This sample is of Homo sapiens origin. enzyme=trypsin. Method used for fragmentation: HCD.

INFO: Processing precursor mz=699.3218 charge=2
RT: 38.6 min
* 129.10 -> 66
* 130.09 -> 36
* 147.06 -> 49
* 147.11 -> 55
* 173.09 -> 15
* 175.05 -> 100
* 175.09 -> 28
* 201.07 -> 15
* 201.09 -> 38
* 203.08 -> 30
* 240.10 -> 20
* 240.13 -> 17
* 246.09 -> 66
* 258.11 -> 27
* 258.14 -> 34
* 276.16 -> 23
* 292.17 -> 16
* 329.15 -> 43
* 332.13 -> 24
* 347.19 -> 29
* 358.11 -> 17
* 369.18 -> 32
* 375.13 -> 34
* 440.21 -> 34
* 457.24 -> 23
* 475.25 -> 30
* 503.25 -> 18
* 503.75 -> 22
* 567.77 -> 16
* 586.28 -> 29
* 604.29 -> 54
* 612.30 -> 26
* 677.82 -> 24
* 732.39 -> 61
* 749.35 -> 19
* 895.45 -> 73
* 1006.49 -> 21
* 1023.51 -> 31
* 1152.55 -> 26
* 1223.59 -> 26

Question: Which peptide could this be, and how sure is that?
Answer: [Carbamyl]-MAEQYKEQAEK
Match confidence: 99%

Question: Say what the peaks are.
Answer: y1-H2O+ 129.10, y1-NH3+ 130.09, a1+ 147.06, y1+ 147.11, internal-AE-CO 173.09, b1+ 175.05, internal-AE 201.09, internal-EQ-H2O 240.10, b2+ 246.09, internal-EQ 258.11, y2-H2O+ 258.14, y2+ 276.16, internal-YK 292.17, internal-AEQ 329.15, y3+ 347.19, b3+ 375.13, y4-H2O+ 457.24, y4+ 475.25, y8-H2O++ 503.25, y8-NH3++ 503.75, y9-H2O++ 567.77, y5-H2O+ 586.28, y5+ 604.29, y10++ 612.30, y6+ 732.39, y7+ 895.45, y8-NH3+ 1006.49, y8+ 1023.51, y9+ 1152.55, y10+ 1223.59

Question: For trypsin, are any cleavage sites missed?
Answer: missed=1; after K6.

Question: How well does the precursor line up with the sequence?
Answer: The m/z calculates to 699.3219, so the error is -0.2 ppm.